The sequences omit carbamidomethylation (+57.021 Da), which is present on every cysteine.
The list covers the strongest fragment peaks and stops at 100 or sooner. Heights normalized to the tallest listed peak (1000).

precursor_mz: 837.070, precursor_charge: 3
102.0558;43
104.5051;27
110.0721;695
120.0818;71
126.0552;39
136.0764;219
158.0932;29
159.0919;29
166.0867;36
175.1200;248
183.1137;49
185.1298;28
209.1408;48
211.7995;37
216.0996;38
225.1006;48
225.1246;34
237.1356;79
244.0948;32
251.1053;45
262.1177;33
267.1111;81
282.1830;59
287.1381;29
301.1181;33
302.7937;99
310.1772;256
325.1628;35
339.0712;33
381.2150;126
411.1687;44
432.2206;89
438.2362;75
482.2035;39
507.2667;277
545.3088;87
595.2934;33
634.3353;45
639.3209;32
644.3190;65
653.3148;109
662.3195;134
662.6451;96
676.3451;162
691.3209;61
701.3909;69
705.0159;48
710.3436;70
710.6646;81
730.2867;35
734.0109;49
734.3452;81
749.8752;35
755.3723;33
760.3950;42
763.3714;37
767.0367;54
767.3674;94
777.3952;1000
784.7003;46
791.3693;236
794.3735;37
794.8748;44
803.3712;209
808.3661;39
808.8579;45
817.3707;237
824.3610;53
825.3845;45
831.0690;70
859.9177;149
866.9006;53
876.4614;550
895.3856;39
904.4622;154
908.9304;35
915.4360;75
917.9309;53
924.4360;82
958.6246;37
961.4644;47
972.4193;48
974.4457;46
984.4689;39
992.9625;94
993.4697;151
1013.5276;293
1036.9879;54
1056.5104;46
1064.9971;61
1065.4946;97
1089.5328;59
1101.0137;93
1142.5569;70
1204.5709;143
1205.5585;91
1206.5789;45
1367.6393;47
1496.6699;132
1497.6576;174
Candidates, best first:
#1 (pyro)-EVVAGSHELGQDYEHVTMLQER - likely, 75%
Explained peaks: y(1) (175.1200), y(3) (432.2206), y(4) (545.3088), y(5) (676.3451), y(6) (777.3952), y(7) (876.4614), y(8) (1013.5276), y(8)++ (507.2667), y(9) (1142.5569), y(10)++ (653.3148), y(13)++ (803.3712), y(14)++ (859.9177), y(15)++ (924.4360), y(16)++ (992.9625), y(18)++ (1064.9971), y(19)+++ (734.0109), y(20)+++ (767.0367), b(3) (310.1772), b(4) (381.2150), b(5) (438.2362), b(7) (662.3195), b(8) (791.3693), b(9) (904.4622), b(10) (961.4644), b(11) (1089.5328), b(12) (1204.5709), b(13) (1367.6393), b(14) (1496.6699), b(15)++ (817.3707), b(16)++ (866.9006), y(1)-NH3 (158.0932), y(2)-NH3 (287.1381), y(13)-H2O++ (794.3735), y(15)-H2O++ (915.4360), y(16)-NH3++ (984.4689), b(7)-H2O (644.3190), b(15)-H2O++ (808.3661), b(15)-NH3++ (808.8579), b(18)-NH3++ (974.4457), a(2) (183.1137), a(3) (282.1830), a(7) (634.3353), a(8) (763.3714), prec-H2O+++ (831.0690), int HV-CO (209.1408), int AGS (216.0996), int SH (225.1006), int HV (237.1356), int QD (244.0948), int HE (267.1111), immonium E (102.0558), immonium H (110.0721), immonium Y (136.0764), y(19)+++ M+1 (734.3452), y(20)+++ M+1 (767.3674), y(13)-H2O++ M+1 (794.8748), y(16)++ M+1 (993.4697), y(18)++ M+1 (1065.4946)

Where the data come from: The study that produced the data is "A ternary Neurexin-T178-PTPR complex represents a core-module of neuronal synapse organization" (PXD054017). Species listed for the study: Mus musculus and Rattus norvegicus. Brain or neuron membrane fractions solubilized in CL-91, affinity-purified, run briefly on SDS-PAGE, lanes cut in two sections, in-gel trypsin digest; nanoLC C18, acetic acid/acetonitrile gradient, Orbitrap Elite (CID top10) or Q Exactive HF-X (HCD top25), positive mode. The digesting enzyme was trypsin. The peptide ions were fragmented by HCD.